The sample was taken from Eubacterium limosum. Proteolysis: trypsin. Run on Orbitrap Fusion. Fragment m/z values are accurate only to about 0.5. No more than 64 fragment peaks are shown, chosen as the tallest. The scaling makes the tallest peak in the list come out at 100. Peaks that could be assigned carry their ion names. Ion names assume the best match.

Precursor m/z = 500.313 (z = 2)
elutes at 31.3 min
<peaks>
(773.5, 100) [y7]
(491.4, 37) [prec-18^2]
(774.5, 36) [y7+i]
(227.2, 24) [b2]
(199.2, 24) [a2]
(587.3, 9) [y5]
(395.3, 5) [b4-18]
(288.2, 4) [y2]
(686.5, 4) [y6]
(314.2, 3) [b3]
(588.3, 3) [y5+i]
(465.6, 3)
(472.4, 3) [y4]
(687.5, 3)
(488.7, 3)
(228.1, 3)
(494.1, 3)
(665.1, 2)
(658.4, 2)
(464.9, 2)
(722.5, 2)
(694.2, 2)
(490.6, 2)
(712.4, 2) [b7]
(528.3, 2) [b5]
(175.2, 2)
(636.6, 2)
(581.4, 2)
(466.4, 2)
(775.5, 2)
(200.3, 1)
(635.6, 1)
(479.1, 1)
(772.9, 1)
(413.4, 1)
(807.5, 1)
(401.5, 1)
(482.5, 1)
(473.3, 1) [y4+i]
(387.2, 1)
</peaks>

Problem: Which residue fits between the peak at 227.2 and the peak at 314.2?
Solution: Subtraction gives 87.0, which matches the residue mass of serine (S) (87.0).

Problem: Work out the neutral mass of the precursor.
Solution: 998.611 Da, obtained as 2 × (m/z − 1.00728).

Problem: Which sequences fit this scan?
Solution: LISVDALIR
P(correct): 0.99

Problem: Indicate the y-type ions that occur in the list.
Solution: y2, y4, y5, y6 and y7.